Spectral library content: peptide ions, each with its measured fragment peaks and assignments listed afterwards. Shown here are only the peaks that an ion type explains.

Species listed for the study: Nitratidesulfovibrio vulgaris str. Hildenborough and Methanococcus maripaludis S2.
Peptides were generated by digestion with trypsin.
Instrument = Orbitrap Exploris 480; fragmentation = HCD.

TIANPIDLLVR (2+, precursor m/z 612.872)
158.093: 2 = y1-NH3
175.120: 8 = y1
183.150: 5 = internal PI-CO
186.088: 6 = internal AN
187.145: 94 = a2
197.130: 2 = b2-H2O
211.144: 5 = internal PI
215.140: 43 = b2
268.166: 3 = b3-H2O
274.190: 3 = y2
286.178: 13 = b3
326.172: 4 = internal PID
372.226: 2 = a4
387.274: 4 = y3
400.223: 5 = b4
413.265: 30 = y7++
470.288: 3 = y8++
500.359: 14 = y4
615.385: 18 = y5
728.471: 7 = y6
808.492: 2 = y7-NH3
825.524: 100 = y7
922.539: 3 = y8-NH3
939.566: 27 = y8
993.585: 2 = y9-NH3
1010.604: 84 = y9
Certainty: 99%

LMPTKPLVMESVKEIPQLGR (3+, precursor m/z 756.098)
104.054: 3 = immonium M
171.113: 8 = internal LG
175.120: 3 = y1
199.109: 12 = internal PT
211.145: 3 = internal PL
212.140: 2 = internal TK-H2O
217.138: 48 = a2
230.151: 10 = internal TK
245.132: 12 = b2
309.194: 2 = internal PTK-H2O
310.215: 4 = internal PLV
327.204: 25 = internal PTK
470.784: 8 = y8++
563.837: 4 = y10++
570.339: 48 = y5
636.414: 6 = internal PTKPLV
674.723: 94 = y18+++
683.423: 14 = y6
693.881: 4 = y12++
718.404: 11 = y19+++
743.416: 5 = y13++
799.959: 4 = y14++
812.466: 27 = y7
839.480: 4 = y15-H2O++
848.481: 100 = y15++
912.528: 19 = y16++
940.561: 19 = y8
963.051: 15 = y17++
1002.571: 4 = y18-H2O++
1011.580: 71 = b9
1210.630: 3 = b11-NH3
1255.702: 7 = y11
1386.747: 7 = y12
1695.954: 5 = y15
Certainty: 99%

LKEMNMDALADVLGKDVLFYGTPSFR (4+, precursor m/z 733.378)
120.081: 87 = immonium F
136.076: 78 = immonium Y
175.120: 10 = y1
242.187: 11 = b2
253.640: 19 = y4++
295.159: 10 = y5-H2O++
506.269: 74 = y4
607.320: 18 = y5
646.326: 24 = y6-H2O
664.342: 100 = y6
729.351: 11 = b6-H2O
809.398: 24 = y7-H2O
827.405: 59 = y7
862.390: 10 = b7
872.940: 31 = b16++
922.472: 43 = b17++
933.421: 25 = b8
956.464: 11 = y8-H2O
974.476: 29 = y8
979.012: 30 = b18++
1046.516: 17 = b9
1052.553: 18 = b19++
1232.570: 14 = b11
1331.622: 11 = b12
Certainty: 99%

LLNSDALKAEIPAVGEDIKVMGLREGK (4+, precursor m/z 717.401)
129.102: 29 = y1-H2O
157.134: 23 = internal AL-CO
169.098: 10 = internal PA
185.128: 10 = internal AL
199.181: 51 = a2
200.141: 6 = internal KA
227.176: 21 = b2
228.135: 5 = internal LN
229.120: 5 = internal DI
388.148: 7 = internal NSDA
442.269: 7 = internal LKAE
509.296: 5 = y9++
543.285: 7 = b5
565.842: 12 = y10++
566.980: 41 = y16+++
569.255: 9 = internal PAVGED
659.382: 12 = y6
765.923: 22 = y14++
790.427: 15 = y7
801.442: 19 = y15++
802.432: 6 = b16-H2O++
842.795: 12 = y24+++
849.968: 100 = y16++
880.812: 63 = y25+++
889.494: 15 = y8
906.503: 9 = y17++
918.503: 17 = y26+++
971.032: 5 = y18++
971.542: 8 = y18++ iso1
1006.548: 15 = y19++
1017.587: 9 = y9
1055.576: 29 = b10
1168.652: 14 = b11
Certainty: 99%